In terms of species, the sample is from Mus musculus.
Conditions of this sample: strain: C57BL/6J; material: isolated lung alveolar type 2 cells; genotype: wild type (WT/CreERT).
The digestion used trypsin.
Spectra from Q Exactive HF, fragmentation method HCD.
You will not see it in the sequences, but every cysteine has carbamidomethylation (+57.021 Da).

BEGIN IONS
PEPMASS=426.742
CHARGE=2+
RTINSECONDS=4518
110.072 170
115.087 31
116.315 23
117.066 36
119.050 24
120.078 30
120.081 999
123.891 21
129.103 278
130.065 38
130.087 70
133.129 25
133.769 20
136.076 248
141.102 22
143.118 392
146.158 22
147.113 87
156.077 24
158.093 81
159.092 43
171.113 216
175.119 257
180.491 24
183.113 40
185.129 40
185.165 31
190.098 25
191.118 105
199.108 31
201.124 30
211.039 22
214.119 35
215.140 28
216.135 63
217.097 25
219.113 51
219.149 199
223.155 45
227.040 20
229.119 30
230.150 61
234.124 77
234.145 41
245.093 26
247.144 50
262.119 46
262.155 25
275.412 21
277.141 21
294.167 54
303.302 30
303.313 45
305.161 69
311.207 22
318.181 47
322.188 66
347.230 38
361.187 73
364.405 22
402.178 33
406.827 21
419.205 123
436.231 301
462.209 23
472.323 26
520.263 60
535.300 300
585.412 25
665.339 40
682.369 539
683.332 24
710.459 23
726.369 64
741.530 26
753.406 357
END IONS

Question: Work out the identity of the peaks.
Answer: Imm-F at 120.081, a2 at 143.118, y1-NH3 at 158.093, b2 at 171.113, y1 at 175.119, int(AF-CO) at 191.118, int(VN) at 214.119, int(AF) at 219.113, int(FV-CO) at 219.149, int(NF-CO) at 234.124, int(FV) at 247.144, int(NF) at 262.119, y2-NH3 at 305.161, b3 at 318.181, y2 at 322.188, int(FVN) at 361.187, y3-NH3 at 419.205, y3 at 436.231, y4 at 535.300, y5-NH3 at 665.339, y5 at 682.369, y6 at 753.406

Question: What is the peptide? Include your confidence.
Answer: VAFVNFR (very strong)